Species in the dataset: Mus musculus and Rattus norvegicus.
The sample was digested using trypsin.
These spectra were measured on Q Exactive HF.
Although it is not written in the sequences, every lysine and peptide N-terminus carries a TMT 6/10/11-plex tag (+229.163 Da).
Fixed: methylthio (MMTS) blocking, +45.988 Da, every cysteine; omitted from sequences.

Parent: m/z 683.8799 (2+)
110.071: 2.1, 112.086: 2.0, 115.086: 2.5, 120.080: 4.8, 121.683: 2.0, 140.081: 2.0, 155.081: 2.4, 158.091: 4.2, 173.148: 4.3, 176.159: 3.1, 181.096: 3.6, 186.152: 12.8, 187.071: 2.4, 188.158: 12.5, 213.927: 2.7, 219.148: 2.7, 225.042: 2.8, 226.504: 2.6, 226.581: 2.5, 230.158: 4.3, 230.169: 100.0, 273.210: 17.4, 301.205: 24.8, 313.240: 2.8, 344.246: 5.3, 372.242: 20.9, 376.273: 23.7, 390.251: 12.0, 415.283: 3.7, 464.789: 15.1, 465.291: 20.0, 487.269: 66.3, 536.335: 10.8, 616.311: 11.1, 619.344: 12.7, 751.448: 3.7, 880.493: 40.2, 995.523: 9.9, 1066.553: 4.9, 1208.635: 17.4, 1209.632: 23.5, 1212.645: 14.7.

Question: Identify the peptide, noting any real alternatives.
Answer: {"AADEFVEK": "99%"}

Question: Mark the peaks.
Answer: 120.080 is imm(F), 187.071 is internal AD, 230.169 is cleaved tag, 273.210 is a1, 301.205 is b1, 344.246 is a2, 372.242 is b2, 376.273 is y1, 487.269 is b3, 616.311 is b4, 751.448 is y4, 880.493 is y5, 995.523 is y6, 1066.553 is y7

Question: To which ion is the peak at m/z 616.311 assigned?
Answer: That's b4 at m/z 616.311, in other words the first 4 residues (AADE), charge 1+.

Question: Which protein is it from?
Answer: Hydroxyacyl-coenzyme A dehydrogenase, mitochondrial (Hadh, Q9WVK7, Rattus norvegicus), residues 88 to 95.

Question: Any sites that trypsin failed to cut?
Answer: No missed cleavages.

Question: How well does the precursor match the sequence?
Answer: The theoretical m/z is 683.8846, which gives an error of -6.8 ppm.